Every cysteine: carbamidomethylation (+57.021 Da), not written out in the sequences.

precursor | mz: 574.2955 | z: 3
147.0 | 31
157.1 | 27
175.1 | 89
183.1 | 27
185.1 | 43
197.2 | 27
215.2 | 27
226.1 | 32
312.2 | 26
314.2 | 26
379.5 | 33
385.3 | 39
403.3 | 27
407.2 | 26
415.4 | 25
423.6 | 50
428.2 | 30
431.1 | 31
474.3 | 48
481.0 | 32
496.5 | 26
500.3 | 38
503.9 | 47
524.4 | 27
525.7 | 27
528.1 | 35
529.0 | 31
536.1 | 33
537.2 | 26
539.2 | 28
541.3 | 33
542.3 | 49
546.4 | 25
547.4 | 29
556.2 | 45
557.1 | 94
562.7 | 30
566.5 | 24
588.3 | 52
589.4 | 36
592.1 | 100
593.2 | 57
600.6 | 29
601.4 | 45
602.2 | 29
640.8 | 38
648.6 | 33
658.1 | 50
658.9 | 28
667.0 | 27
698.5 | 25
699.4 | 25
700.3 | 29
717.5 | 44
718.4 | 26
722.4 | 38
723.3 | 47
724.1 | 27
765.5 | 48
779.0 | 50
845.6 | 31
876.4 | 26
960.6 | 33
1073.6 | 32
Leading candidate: M[+15.9949]QMLKLDKENAIDR 50%; else M[+15.9949]QMLKLDKENALDR 50%
I/L variants: identical fragment masses.
Observed mass: 1719.865 Da
Identified fragments for the leading candidate: 175.1 y1 +R; 403.3 y3 +ID; 474.3 y4 +A; 588.3 y5 +N; 717.5 y6 +E; 845.6 y7 +K; 423.6 y7²⁺; 960.6 y8 +D; 481.0 y8²⁺; 1073.6 y9 +L; 601.4 y10²⁺ +K; 658.1 y11²⁺ +L; 723.3 y12²⁺ +M; 525.7 y13³⁺ +Q; 407.2 b3 +M[+15.9949]QM; 876.4 b7; 157.1 y1-H2O; 700.3 y6-NH3; 718.4 y6 M+1

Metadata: Origin (species): Mus musculus. The study asks how the C-terminal domain of the transcriptional coactivator PGC-1α binds RNA and assembles protein complexes in muscle cells. Recombinant His-tagged PGC-1α CTD was used to pull down interacting proteins from C2C12 myotube nuclear extracts, with or without RNase treatment, against no-bait controls; TMT proteomics was also performed. Digestion was done with trypsin. MS2 resolution: low (0.5 m/z tolerance).